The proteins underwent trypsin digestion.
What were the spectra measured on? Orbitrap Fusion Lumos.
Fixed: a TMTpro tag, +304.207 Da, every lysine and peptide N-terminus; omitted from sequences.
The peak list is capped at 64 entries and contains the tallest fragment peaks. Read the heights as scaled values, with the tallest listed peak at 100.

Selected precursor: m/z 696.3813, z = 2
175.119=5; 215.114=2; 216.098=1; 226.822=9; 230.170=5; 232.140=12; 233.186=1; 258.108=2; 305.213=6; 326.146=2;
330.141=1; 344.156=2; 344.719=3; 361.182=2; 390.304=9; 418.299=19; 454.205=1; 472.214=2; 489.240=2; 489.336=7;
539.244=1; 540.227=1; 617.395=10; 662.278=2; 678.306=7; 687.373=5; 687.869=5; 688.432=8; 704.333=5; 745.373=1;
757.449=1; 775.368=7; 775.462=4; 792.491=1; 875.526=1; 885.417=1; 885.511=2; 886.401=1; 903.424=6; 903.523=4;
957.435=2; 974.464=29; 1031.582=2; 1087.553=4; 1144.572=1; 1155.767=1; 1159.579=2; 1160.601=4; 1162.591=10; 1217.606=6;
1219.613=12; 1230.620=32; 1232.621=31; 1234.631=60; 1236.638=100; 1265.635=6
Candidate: IAQASQQEGR
Chance of being right: 99%
Competing matches: none close
Calculated mass: 1390.7489 Da
Explained intensity: 35%
Cleavages seen: 9 of 9
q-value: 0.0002
Residues whose order the peaks leave open: none
Labelled peaks:
175.119=5 y1; 215.114=2 y2-NH3; 216.098=1 unassigned; 226.822=9 unassigned; 230.170=5 unassigned; 232.140=12 y2; 233.186=1 unassigned; 258.108=2 unassigned; 305.213=6 tag ion; 326.146=2 unassigned;
330.141=1 unassigned; 344.156=2 y3-NH3; 344.719=3 unassigned; 361.182=2 y3; 390.304=9 a1; 418.299=19 b1; 454.205=1 unassigned; 472.214=2 y4-NH3; 489.240=2 y4; 489.336=7 b2;
539.244=1 unassigned; 540.227=1 unassigned; 617.395=10 b3; 662.278=2 unassigned; 678.306=7 unassigned; 687.373=5 precursor-H2O 2+; 687.869=5 precursor-NH3 2+; 688.432=8 b4; 704.333=5 y6; 745.373=1 unassigned;
757.449=1 b5-H2O; 775.368=7 y7; 775.462=4 b5; 792.491=1 unassigned; 875.526=1 a6; 885.417=1 y8-H2O; 885.511=2 b6-H2O; 886.401=1 y8-NH3; 903.424=6 y8; 903.523=4 b6;
957.435=2 y9-NH3; 974.464=29 y9; 1031.582=2 b7; 1087.553=4 unassigned; 1144.572=1 unassigned; 1155.767=1 unassigned; 1159.579=2 unassigned; 1160.601=4 unassigned; 1162.591=10 unassigned; 1217.606=6 unassigned;
1219.613=12 unassigned; 1230.620=32 unassigned; 1232.621=31 unassigned; 1234.631=60 unassigned; 1236.638=100 unassigned; 1265.635=6 unassigned